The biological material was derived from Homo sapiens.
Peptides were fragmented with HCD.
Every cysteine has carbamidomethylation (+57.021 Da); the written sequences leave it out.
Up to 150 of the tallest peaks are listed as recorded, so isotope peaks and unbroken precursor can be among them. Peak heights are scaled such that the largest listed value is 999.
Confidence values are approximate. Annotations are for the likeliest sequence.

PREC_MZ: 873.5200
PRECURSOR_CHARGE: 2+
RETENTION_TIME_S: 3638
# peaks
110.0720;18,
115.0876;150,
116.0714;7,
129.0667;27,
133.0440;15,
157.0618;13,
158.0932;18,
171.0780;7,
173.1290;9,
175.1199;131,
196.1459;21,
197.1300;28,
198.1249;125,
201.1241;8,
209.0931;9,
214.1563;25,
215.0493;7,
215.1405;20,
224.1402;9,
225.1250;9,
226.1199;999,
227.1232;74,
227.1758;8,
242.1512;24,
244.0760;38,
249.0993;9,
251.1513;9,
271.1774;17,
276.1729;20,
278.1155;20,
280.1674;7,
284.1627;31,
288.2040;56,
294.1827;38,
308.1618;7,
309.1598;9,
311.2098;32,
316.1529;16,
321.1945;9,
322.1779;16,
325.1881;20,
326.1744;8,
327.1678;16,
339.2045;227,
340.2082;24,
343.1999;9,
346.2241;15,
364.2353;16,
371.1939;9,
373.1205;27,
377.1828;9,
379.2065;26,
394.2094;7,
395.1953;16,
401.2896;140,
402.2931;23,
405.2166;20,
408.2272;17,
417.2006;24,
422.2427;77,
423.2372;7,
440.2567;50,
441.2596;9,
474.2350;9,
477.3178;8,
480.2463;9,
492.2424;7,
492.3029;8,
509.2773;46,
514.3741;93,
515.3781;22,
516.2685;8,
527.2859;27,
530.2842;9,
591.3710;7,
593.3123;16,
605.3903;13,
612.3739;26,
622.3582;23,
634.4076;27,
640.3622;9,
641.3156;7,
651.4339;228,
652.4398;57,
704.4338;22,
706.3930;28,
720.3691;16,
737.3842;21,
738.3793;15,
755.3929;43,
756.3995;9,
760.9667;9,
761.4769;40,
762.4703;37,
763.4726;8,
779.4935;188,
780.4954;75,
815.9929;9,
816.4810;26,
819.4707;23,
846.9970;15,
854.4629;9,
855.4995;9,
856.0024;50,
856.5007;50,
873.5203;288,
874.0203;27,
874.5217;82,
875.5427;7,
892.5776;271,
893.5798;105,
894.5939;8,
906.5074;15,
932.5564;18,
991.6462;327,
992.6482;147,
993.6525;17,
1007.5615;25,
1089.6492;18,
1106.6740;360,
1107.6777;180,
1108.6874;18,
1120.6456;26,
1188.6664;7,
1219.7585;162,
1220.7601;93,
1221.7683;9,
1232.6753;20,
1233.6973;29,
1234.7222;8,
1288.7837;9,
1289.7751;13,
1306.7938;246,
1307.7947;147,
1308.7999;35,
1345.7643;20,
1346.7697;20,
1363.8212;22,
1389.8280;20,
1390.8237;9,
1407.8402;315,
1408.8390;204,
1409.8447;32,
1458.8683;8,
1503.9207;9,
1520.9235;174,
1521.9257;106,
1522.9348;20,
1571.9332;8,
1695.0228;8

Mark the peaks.
110.0720 H immonium, 158.0932 y1-NH3, 173.1290 internal SL-CO, 175.1199 y1, 197.1300 internal IT-H2O, 198.1249 a2, 201.1241 internal SL, 209.0931 b2-NH3, 214.1563 internal QI-CO, 215.1405 internal IT, 226.1199 b2, 227.1232 b2 iso1, 227.1758 internal IL, 242.1512 internal QI, 251.1513 internal HI, 271.1774 y2-NH3, 288.2040 y2, 311.2098 a3, 316.1529 internal SLD, 321.1945 b3-H2O, 322.1779 b3-NH3, 325.1881 internal QIT-H2O, 339.2045 b3, 340.2082 b3 iso1, 343.1999 internal QIT, 364.2353 internal HIL, 401.2896 y3, 402.2931 y3 iso1, 417.2006 internal TSLD, 422.2427 b4-H2O, 440.2567 b4, 441.2596 b4 iso1, 477.3178 internal HILI, 509.2773 b5-H2O, 514.3741 y4, 515.3781 y4 iso1, 527.2859 b5, 622.3582 b6-H2O, 634.4076 y5-NH3, 651.4339 y5, 652.4398 y5 iso1, 737.3842 b7-H2O, 755.3929 b7, 756.3995 b7 iso1, 760.9667 y13^2, 762.4703 y6-NH3, 763.4726 y6-NH3 iso1, 779.4935 y6, 780.4954 y6 iso1, 815.9929 y14-H2O^2, 816.4810 y14-NH3^2, 854.4629 b8, 873.5203 parent^2, 874.0203 parent^2 iso1, 875.5427 y7-NH3, 892.5776 y7, 893.5798 y7 iso1, 991.6462 y8, 992.6482 y8 iso1, 993.6525 y8 iso2, 1089.6492 y9-NH3, 1106.6740 y9, 1107.6777 y9 iso1, 1108.6874 y9 iso2, 1219.7585 y10, 1220.7601 y10 iso1, 1221.7683 y10 iso2, 1232.6753 b11, 1288.7837 y11-H2O, 1289.7751 y11-NH3, 1306.7938 y11, 1307.7947 y11 iso1, 1308.7999 y11 iso2, 1345.7643 b12, 1346.7697 b12 iso1, 1389.8280 y12-H2O, 1390.8237 y12-H2O iso1, 1407.8402 y12, 1408.8390 y12 iso1, 1409.8447 y12 iso2, 1520.9235 y13, 1521.9257 y13 iso1, 1522.9348 y13 iso2, 1571.9332 b14

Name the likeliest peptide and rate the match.
PQITSLDVLQHILIR
Conf.: 99%

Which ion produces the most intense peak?
At m/z 226.1199: b2, corresponding to the first 2 residues (PQ), charge 1+.

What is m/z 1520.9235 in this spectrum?
mz=1520.9235; ion=y13; description=the last 13 residues (ITSLDVLQHILIR), charge 1+

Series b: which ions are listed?
b2, b3, b4, b5, b7, b8, b11, b12 and b14.